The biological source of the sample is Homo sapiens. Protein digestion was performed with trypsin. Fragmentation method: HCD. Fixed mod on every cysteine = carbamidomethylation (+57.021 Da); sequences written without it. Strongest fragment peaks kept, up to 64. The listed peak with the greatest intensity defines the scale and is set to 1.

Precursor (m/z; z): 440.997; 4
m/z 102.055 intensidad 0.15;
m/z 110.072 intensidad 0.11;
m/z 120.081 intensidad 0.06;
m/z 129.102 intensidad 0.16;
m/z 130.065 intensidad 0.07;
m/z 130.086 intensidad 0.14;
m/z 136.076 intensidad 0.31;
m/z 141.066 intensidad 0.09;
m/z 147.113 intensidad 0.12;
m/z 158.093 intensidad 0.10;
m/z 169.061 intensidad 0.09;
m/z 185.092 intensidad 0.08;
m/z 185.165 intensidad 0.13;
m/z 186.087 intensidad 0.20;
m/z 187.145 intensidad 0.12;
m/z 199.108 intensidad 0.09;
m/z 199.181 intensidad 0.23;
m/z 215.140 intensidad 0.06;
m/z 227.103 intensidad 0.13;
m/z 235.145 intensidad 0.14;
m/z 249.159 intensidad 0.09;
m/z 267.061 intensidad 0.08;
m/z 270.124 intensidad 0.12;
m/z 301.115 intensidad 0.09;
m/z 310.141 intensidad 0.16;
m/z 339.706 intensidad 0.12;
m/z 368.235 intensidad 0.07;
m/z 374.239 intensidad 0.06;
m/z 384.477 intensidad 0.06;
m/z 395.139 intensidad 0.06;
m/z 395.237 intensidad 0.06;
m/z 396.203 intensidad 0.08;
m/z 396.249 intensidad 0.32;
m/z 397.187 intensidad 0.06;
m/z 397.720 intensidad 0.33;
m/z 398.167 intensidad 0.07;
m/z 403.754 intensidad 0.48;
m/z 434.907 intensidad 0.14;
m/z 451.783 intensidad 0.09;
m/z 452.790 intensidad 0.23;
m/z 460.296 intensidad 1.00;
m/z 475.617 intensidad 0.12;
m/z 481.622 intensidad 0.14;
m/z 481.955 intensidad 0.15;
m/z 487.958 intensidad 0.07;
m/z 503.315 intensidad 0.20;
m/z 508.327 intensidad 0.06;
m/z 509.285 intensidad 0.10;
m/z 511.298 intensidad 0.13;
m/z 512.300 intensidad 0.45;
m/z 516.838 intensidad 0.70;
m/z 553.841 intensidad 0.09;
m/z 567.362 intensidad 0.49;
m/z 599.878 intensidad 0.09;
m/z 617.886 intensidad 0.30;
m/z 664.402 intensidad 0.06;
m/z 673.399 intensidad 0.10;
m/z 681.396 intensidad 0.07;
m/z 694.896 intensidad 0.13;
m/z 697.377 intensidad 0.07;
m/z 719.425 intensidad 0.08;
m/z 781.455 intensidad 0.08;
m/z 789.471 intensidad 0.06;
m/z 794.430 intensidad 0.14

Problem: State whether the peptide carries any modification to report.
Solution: Modifications to report: none.

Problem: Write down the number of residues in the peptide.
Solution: It has 15 residues.

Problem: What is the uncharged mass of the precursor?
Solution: A neutral mass of 1759.959 Da follows from (m/z − 1.00728) × 4.

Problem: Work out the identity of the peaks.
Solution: {"y1": 147.113, "y5²⁺": 368.235, "y6²⁺": 403.754, "y7²⁺": 460.296, "y8²⁺": 516.838, "y9²⁺": 567.362, "y10²⁺": 617.886, "b2": 186.087, "b3": 301.115, "b4": 398.167, "y1-H2O": 129.102, "y1-NH3": 130.086, "y6-NH3": 789.471, "y6-NH3²⁺": 395.237, "y7-NH3²⁺": 451.783, "y8-NH3²⁺": 508.327, "y11-H2O²⁺": 673.399, "b2-NH3": 169.061, "a2": 158.093, "internal TL-CO": 187.145, "internal PE-CO": 199.108, "internal TL": 215.140, "internal PE": 227.103, "E immonium": 102.055, "Y immonium": 136.076}

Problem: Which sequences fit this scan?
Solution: NADPETTLLAYLRRK
Match confidence: confident, 99%
Not ruled out: nothing close

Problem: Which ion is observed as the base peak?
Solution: m/z 460.296: y7²⁺, the last 7 residues (LAYLRRK), charge 2+.

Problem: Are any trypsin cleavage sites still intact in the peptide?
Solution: No cut occurred after R13 and R14, so the count is 2.